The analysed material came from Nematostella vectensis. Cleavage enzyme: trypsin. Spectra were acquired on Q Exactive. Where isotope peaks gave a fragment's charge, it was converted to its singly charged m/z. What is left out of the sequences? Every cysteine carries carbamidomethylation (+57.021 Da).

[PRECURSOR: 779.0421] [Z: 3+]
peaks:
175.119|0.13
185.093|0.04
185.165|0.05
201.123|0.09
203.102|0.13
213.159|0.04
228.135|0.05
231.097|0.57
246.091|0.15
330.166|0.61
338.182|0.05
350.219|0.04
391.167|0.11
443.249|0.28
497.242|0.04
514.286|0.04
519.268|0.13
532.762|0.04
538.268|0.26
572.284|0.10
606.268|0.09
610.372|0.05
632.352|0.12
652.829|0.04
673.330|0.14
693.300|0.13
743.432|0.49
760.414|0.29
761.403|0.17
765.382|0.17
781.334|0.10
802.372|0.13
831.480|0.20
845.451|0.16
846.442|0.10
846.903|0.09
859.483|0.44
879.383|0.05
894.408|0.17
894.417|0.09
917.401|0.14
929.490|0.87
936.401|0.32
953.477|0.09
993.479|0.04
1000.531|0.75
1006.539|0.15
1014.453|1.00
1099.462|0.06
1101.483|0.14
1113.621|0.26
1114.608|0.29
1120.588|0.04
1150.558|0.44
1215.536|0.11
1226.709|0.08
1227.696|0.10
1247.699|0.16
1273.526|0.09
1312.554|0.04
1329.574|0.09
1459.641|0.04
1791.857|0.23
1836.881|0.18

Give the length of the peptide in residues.
Residue count: 19.

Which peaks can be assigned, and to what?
{"175.119": "y1 +R", "338.182": "y2 +Y", "572.284": "y4 +AY", "673.330": "y5 +T", "802.372": "y6 +E", "917.401": "y7 +D", "1014.453": "y8 +P", "1101.483": "y9 +S", "1215.536": "y10 +N", "1329.574": "y11 +N", "519.268": "b4", "632.352": "b5 +L", "760.414": "b6 +Q", "859.483": "b7 +V", "1006.539": "b8 +F", "1120.588": "b9 +N", "1312.554": "y11-NH3", "652.829": "b11-NH3^2", "831.480": "a7"}

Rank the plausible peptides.
RSQFLQVFNNSPDETAYYR (99%)

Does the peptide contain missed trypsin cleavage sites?
Missed after R1; count 1.

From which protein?
Protein transport protein SEC23 (NEMVEDRAFT_v1g187740, A7SB00), residues 589 to 607.